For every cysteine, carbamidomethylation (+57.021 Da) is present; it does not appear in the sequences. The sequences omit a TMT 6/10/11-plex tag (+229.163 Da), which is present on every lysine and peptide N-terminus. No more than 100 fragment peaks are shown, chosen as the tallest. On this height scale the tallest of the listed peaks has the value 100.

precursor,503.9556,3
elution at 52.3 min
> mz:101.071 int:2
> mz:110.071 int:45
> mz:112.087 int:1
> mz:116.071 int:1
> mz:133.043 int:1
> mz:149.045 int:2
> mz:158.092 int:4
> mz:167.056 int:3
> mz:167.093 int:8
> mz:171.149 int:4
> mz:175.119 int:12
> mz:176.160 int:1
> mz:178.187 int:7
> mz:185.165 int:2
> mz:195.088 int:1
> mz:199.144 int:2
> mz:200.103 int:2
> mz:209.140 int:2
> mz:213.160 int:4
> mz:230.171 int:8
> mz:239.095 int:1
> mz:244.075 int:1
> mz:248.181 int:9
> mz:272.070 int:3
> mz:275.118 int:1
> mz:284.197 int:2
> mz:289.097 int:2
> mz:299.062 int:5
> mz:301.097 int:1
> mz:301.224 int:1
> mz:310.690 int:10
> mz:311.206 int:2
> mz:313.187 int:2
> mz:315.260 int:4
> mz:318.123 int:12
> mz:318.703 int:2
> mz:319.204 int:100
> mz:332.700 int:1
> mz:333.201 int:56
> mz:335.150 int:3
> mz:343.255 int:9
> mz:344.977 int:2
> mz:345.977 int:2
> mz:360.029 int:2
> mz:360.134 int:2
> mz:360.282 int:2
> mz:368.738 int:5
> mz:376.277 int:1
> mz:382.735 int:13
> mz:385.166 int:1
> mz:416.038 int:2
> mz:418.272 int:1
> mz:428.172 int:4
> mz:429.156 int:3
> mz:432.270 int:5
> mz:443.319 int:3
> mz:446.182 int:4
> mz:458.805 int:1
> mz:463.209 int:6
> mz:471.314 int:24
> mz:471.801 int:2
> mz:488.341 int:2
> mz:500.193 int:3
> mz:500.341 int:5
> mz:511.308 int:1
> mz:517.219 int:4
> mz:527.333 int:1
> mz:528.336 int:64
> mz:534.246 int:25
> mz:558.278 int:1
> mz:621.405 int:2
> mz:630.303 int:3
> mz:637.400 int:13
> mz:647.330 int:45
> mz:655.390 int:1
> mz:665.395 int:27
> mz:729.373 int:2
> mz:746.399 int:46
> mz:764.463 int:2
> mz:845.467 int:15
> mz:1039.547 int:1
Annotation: y1 +R (175.119), y2 +C (335.150), y3 +Q (463.209), y4 +A (534.246), y5 +L (647.330), y6 +V (746.399), y7 +V (845.467), y9 +GH (1039.547), b1 +L (343.255), b2 +Q (471.314), b3 +G (528.336), b4 +H (665.395), b4^2+ (333.201), b5 +V (764.463), b5^2+ (382.735), b6^2+ +V (432.270), y1-NH3 (158.092), y2-NH3 (318.123), y3-NH3 (446.182), y4-NH3 (517.219), y5-NH3 (630.303), y6-NH3 (729.373), b3-NH3 (511.308), a1 (315.260), a2 (443.319), a3 (500.341), a4 (637.400), int GH-CO (167.093), int VV-CO (171.149), int VL-CO (185.165), int GH (195.088), int VV (199.144), int AQ (200.103), int VL (213.160), int VLA (284.197), int QC (289.097), int LAQ (313.187), int AQC (360.134), immonium Q (101.071), immonium H (110.071), immonium R-NH3 (112.087), immonium C(cam) (133.043), whole tag (230.171)
Sequence: LQGHVVLAQCR - 0.99
PTMs: only the fixed ones | Monoisotopic mass: 1508.8449 Da | Explained intensity: 72% | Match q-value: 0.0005 | Protein: Selenocysteine lyase (SCLY, Q96I15) | Measured neutral mass: 1508.845 Da

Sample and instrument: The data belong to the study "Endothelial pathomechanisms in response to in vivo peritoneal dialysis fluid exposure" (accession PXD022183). The sample material stems from Homo sapiens. The peptides result from digestion with trypsin. Spectra were recorded on Q Exactive using HCD fragmentation.